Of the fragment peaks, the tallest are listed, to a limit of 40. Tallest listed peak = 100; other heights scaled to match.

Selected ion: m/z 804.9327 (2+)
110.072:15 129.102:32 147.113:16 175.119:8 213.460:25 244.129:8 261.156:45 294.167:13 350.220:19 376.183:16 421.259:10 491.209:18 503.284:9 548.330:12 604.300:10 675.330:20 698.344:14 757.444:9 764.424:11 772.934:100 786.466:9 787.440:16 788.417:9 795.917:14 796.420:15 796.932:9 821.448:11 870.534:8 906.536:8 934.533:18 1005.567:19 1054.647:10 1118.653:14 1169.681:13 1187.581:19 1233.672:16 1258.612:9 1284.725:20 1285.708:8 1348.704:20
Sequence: RHPM[+15.9949]GLIIALDDNK
Certainty: 99%
Formula: C69H117N21O21S | Precursor error: +3.4 ppm | Intensity explained: 72% | Organism: Danio rerio | Measured neutral mass: 1607.851 Da | Residues whose order the peaks leave open: R1-H2, P3-I7
Annotation: 772.934 parent-CH4SO^2+; 261.156 y2; 129.102 y1-H2O; 675.330 y6; 1348.704 b12; 1005.567 b9; 491.209 y4; 934.533 b8; 147.113 y1; 376.183 y3; 1233.672 b11; 796.420 parent-NH3^2+; 110.072 imm. H; 1118.653 b10; 795.917 parent-H2O^2+; 294.167 b2; 1169.681 b11-CH4SO; 821.448 b7; 604.300 y5; 1054.647 b10-CH4SO; 757.444 b7-CH4SO; 788.417 y7; 503.284 b9^2+; 870.534 b8-CH4SO; 244.129 y2-NH3; 906.536 a8

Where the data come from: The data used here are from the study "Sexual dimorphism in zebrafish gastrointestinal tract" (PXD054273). The sample originates from Danio rerio. GI tract homogenized in 1% SDS with sonication; proteins run ~2 cm into 12% SDS-PAGE, in-gel reduction, alkylation and trypsin digestion; peptides extracted with formic acid/acetonitrile; label-free LC-MS/MS on Q Exactive HF. Sample details: material: gastrointestinal tract. The proteins underwent trypsin digestion. Instrument: Q Exactive HF; fragmentation: HCD.